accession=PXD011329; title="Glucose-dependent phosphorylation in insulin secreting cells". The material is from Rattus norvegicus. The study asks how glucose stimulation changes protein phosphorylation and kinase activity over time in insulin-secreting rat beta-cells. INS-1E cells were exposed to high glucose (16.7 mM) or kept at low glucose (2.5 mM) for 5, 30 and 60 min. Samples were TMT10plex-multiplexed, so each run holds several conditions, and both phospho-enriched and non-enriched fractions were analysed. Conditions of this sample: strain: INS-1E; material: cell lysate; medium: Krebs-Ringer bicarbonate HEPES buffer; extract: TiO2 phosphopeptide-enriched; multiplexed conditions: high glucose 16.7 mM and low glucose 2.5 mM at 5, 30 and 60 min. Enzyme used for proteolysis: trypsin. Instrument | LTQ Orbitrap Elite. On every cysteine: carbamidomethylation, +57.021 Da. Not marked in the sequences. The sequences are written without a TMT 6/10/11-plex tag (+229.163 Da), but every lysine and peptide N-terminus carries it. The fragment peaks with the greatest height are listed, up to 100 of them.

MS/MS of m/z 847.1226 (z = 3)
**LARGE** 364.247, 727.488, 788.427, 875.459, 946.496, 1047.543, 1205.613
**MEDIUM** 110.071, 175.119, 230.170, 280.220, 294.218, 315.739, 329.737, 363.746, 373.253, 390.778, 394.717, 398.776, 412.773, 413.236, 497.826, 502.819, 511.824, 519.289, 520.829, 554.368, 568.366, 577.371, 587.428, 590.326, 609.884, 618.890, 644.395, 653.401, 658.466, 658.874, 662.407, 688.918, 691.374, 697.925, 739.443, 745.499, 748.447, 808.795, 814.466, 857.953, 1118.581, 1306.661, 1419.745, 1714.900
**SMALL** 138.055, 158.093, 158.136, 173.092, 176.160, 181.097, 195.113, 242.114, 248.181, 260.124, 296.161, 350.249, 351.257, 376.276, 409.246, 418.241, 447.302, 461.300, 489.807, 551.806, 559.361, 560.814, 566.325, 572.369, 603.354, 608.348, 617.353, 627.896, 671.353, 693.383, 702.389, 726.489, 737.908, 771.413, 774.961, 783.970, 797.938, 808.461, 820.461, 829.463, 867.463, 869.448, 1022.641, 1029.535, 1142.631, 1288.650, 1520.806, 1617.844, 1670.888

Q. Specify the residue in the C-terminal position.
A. It is arginine (R).

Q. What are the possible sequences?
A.
#1 KAS[Phospho]PPTLTSATASPTATATAR (prob. 99%)

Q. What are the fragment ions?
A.
158.09: y1-NH3
173.09: int. AT
175.12: y1
195.11: int. PP
230.17: intact tag
242.11: int. TSA-H2O
260.12: int. TSA
294.22: b1^2+
296.16: int. PPT
329.74: b2^2+
364.25: b3-H3PO4^2+
394.72: y8^2+
409.25: int. PPTL
412.77: b4-H3PO4^2+
413.24: b3^2+
418.24: y4
461.30: b5-H3PO4^2+
511.82: b6-H3PO4^2+
519.29: y5
551.81: b6-H2O^2+
560.81: b6^2+
568.37: b7-H3PO4^2+
587.43: b1
590.33: y6
608.35: b7-H2O^2+
617.35: b7^2+
618.89: b8-H3PO4^2+
658.47: b2
658.87: b8-H2O^2+
662.41: b9-H3PO4^2+
691.37: y7
697.93: b10-H3PO4^2+
702.39: b9-H2O^2+
727.49: b3-H3PO4
737.91: b10-H2O^2+
748.45: b11-H3PO4^2+
783.97: b12-H3PO4^2+
788.43: y8
814.47: precursor-H3PO4^3+
857.95: y18^2+
867.46: b13-H2O^2+
875.46: y9
946.50: y10
1022.64: b6-H3PO4
1029.54: y11-H2O
1047.54: y11
1118.58: y12
1205.61: y13
1288.65: y14-H2O
1306.66: y14
1419.75: y15
1617.84: y17
1714.90: y18

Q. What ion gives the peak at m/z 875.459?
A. That peak, m/z 875.459, is y9: the last 9 residues (SPTATATAR), charge 1+.

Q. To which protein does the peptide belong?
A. Carbohydrate-responsive element-binding protein (Mlxipl, Q8VIP2), residues 514 to 534; number of other genes with the same peptide: 1.

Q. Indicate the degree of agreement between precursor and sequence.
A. The calculated m/z is 847.1226, so the error is 0.0 ppm.

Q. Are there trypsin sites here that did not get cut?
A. The sequence shows 1: after K1.